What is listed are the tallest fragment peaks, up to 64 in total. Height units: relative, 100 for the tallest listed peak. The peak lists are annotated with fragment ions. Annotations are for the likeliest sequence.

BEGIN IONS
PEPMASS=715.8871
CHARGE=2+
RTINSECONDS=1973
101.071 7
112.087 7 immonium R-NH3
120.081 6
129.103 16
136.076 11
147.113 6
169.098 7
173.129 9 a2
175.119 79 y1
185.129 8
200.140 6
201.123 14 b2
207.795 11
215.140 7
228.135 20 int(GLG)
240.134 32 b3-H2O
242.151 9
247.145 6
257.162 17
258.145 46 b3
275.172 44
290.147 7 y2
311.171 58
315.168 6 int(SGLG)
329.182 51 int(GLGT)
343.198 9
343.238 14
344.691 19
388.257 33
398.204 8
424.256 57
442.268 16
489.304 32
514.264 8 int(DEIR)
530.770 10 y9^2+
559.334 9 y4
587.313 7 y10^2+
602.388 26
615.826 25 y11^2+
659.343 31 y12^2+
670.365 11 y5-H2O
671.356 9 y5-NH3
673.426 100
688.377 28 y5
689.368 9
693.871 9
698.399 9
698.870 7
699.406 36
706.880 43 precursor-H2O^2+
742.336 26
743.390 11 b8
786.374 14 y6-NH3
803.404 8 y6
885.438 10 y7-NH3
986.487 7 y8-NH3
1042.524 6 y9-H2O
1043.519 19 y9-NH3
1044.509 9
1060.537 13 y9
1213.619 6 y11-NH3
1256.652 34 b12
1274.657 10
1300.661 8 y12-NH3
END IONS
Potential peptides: {"ISGLGTVDEIRDR": "almost certain, 99%"}
Mods: none; Chemical formula: C59H103N19O22; Calculated monoisotopic mass: 1429.7525 Da; Intensity explained: 48%; Bond coverage: 9 of 12; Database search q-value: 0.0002; Source protein: Adenylate kinase (adk, A0AB73FY15); Order not fixed by the main ion series: G5-V7, I10-R11

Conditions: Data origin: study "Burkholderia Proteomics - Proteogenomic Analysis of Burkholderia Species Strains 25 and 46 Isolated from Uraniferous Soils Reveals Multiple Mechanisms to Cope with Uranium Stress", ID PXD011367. Biological source: Burkholderia sp. H5.7(2011). For digestion, trypsin was used. Note that the instrument was Q Exactive.